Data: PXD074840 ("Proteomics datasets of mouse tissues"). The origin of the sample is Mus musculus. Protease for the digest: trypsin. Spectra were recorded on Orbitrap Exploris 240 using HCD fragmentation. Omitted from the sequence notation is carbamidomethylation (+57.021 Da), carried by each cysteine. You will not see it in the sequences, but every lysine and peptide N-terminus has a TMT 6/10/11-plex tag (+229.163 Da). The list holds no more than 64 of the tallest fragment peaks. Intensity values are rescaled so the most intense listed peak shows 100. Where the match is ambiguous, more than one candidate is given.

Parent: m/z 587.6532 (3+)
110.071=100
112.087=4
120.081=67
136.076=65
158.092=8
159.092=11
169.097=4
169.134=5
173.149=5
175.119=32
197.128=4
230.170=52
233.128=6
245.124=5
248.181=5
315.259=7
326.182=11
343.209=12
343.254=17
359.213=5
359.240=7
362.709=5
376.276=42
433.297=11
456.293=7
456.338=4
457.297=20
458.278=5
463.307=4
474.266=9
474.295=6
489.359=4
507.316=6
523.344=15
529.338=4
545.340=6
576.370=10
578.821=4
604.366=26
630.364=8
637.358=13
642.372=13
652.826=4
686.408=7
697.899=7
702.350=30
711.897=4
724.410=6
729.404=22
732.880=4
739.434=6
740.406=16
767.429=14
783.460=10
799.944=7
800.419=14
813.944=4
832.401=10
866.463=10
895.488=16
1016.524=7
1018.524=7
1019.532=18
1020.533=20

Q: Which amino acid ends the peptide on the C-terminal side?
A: That is arginine (R).

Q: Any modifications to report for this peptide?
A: Negative.

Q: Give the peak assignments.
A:
y(1): 175.12
y(3): 343.21
y(4): 456.29
y(5): 642.37
y(6): 729.40
y(7): 866.46
y(10)²⁺: 652.83
b(1): 343.25
b(2): 457.30
b(3): 604.37
b(4): 767.43
b(5): 895.49
y(1)-NH3: 158.09
y(3)-NH3: 326.18
a(1): 315.26
a(3): 576.37
a(4): 739.43
internal PA: 169.10
imm. H: 110.07
imm. R-NH3: 112.09
imm. F: 120.08
imm. Y: 136.08
imm. W: 159.09
intact tag: 230.17

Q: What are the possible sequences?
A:
* LNFYQHSWLPAR (0.99)

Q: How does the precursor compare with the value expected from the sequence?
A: +0.9 ppm, based on a calculated m/z of 587.6526.

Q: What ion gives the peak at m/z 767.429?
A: The ion b(4) gives the peak at m/z 767.429; it corresponds to the first 4 residues (LNFY), charge 1+.

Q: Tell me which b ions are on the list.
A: b1, b2, b3, b4 and b5.